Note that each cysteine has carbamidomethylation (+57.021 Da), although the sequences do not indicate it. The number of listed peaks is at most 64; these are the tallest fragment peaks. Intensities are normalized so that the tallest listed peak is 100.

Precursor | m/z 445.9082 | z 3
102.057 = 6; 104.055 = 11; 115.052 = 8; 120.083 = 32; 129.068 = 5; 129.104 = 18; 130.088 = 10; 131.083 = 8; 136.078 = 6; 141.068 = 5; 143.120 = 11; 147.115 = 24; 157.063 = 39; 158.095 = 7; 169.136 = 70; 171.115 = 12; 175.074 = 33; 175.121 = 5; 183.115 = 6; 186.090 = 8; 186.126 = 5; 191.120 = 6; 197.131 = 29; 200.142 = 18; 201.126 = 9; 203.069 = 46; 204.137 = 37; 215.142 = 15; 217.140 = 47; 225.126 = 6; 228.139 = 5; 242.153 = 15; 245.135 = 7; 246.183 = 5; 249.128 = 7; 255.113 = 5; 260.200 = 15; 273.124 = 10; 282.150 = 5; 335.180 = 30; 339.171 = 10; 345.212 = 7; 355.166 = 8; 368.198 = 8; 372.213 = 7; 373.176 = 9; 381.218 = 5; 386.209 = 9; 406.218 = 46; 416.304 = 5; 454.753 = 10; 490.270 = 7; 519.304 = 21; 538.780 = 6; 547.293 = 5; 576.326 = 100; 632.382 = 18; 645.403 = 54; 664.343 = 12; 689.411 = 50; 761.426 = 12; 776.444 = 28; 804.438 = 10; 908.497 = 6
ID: ELNAFESEIRK
Reliability: 98%
Other candidates: nothing close
Modifications: none
Molecular formula: C58H94N16O20
Calculated mass: 1334.6830 Da
Cleavages seen: 7 of 10
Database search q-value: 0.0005
Measured neutral mass: 1334.703 Da
Order not fixed by the main ion series: E1-L2, S7-E8, I9-R10
Marked peaks: 102.057 a1, 120.083 F immonium, 129.104 y1-H2O, 130.088 y1-NH3, 147.115 y1, 200.142 y3-NH3++, 215.142 a2, 225.126 b2-H2O, 339.171 b3-H2O, 372.213 y6-H2O++, 381.218 y6++, 416.304 y3, 454.753 y7++, 490.270 y8++, 538.780 y9-NH3++, 547.293 y9++, 632.382 y5, 761.426 y6, 908.497 y7

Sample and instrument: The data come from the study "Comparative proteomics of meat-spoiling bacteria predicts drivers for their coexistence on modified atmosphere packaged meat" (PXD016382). Recorded for this sample: material: bacterial cells; medium: meat simulation medium; time: exponential growth phase. Protease: trypsin. Acquisition details: instrument Q Exactive HF-X, fragmentation HCD.